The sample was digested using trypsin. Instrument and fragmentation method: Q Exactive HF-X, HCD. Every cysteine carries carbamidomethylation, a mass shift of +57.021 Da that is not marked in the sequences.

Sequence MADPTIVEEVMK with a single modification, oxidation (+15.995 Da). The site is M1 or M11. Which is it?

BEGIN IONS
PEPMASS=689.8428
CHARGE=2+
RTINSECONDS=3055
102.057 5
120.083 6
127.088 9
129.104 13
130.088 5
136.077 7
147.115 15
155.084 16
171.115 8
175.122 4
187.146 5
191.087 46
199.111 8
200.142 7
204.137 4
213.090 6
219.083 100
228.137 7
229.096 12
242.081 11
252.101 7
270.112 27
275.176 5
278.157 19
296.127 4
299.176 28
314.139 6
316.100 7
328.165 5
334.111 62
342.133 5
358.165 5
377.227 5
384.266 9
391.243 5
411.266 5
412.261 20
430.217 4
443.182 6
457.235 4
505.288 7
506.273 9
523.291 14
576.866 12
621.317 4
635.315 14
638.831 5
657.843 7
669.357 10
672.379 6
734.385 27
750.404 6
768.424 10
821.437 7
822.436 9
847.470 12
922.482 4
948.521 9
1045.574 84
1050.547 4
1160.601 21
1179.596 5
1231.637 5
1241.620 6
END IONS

M1 accounts for b2 at 219.083, b3 at 334.111 and y9 at 1045.574, which M11 cannot do. Localized to M1: M(+15.99)ADPTIVEEVMK.

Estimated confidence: 99%
Labelled peaks: b2 219.083; y9 1045.574; b3 334.111; a2 191.087; b3-CH4SO 270.112; y6 734.385; y10 1160.601; y2 278.157; b2-CH4SO 155.084; y1 147.115; y5 635.315; y9 2+ 523.291; y1-H2O 129.104; y7 847.470; internal-PTIVEE 669.357; y4 506.273; y8 948.521; internal-PT-CO 171.115; internal-PT 199.111; b3-H2O 316.100; prec-CH4SO 2+ 657.843; internal-DPT 314.139; internal-DP 213.090; y3 377.227; internal-PTIV 411.266; immonium E 102.057; y1-NH3 130.088; y11 1231.637; internal-VEE 358.165; internal-DPT-H2O 296.127; internal-VEEV 457.235